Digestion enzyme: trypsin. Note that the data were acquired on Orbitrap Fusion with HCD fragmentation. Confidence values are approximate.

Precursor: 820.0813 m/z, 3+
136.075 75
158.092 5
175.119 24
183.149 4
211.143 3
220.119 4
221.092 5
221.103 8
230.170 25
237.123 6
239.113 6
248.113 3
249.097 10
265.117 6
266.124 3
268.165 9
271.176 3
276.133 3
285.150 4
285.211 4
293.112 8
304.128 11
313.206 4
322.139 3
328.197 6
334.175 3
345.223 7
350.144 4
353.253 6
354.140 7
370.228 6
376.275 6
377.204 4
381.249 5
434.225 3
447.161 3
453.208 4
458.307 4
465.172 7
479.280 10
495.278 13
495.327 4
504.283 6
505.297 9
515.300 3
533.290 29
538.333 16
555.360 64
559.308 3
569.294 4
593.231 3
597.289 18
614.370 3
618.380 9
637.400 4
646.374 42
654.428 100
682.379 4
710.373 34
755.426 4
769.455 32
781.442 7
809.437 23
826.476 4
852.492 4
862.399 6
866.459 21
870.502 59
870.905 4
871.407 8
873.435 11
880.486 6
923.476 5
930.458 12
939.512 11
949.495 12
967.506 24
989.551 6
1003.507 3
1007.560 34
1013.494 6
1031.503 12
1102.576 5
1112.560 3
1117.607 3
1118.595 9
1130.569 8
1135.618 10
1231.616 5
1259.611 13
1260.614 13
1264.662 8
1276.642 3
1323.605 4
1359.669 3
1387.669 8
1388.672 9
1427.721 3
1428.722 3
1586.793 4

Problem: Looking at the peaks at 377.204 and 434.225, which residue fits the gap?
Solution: The gap amounts to 57.021; the matching residue is glycine (G) at residue mass 57.021.

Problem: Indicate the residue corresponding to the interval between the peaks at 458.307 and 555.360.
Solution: The distance between the peaks is 97.053, which fits the residue mass of proline (P), 97.053.

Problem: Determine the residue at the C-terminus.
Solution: It is arginine (R).

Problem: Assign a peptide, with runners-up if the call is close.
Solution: [+229.1629]-M[+15.9949]GYLYGTYEQHTDVPLGIR (confidence 99%)

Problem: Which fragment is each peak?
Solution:
y6+: 654.428
immonium Y: 136.075
y5+: 555.360
y8+: 870.502
b4-CH4SO+: 646.374
b4+: 710.373
y9+: 1007.560
y7+: 769.455
b3-CH4SO+: 533.290
tag ion: 230.170
b7-CH4SO+: 967.506
y1+: 175.119
b5-CH4SO+: 809.437
b6-CH4SO+: 866.459
b3+: 597.289
y5-NH3+: 538.333
b9-CH4SO+: 1259.611
b9-CH4SO+ iso1: 1260.614
y9-H2O++: 495.278
b7+: 1031.503
b6+: 930.458
b5+: 873.435
int(YGT-H2O): 304.128
y10+: 1135.618
int(PLG): 268.165
b10-CH4SO+ iso1: 1388.672
y10-NH3+: 1118.595
int(HT-H2O): 221.103
y11+: 1264.662
int(YE): 293.112
b10-CH4SO+: 1387.669
b8-CH4SO+: 1130.569
y3+: 345.223
int(HTD): 354.140
y3-NH3+: 328.197
b7-H2O+: 1013.494
int(HT): 239.113
int(TY): 265.117
b2-CH4SO+: 370.228
int(TY-CO): 237.123
y9++: 504.283
y9-H2O+: 989.551
y1-NH3+: 158.092
int(GY): 221.092
int(PLGI): 381.249
int(PL-CO): 183.149
a3+: 569.294
b1+: 377.204
y6-NH3+: 637.400
y4+: 458.307
int(HTDV): 453.208
y8-H2O+: 852.492
b9+: 1323.605
a4+: 682.379
int(PL): 211.143
b2+: 434.225
int(QH): 266.124
int(YGT): 322.139
y12+ iso1: 1428.722
y10-H2O+: 1117.607
y2-NH3+: 271.176
y12+: 1427.721
int(GYL): 334.175
y10-H2O++: 559.308
a7+: 1003.507

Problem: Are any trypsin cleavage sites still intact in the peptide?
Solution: Zero.

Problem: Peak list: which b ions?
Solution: b1, b2, b3, b4, b5, b6, b7 and b9.

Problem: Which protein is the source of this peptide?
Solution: Nuclear protein localization protein 4 homolog (Npl4, Q9VBP9), residues 283 to 301.

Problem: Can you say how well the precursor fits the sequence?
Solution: Calculation gives m/z 820.0807, hence an error of +0.8 ppm.